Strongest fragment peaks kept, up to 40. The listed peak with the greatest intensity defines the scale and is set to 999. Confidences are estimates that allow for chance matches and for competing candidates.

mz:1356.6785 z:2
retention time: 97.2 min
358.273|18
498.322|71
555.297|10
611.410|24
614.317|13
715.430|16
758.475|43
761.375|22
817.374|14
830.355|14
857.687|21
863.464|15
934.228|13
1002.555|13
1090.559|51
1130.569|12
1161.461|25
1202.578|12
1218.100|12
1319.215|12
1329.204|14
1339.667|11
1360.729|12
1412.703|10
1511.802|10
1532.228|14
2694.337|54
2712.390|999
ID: SALILLFDGC[+57.0215]PNPLDSGSTSILYMK
Probability: 0.60
Alternatives: -
Fragment matches: 498.322 [b5], 611.410 [b6], 758.475 [b7], 1090.559 [b10], 1511.802 [b14]

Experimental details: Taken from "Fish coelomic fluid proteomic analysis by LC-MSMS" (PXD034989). The protease here was trypsin. Instrument used: timsTOF Pro.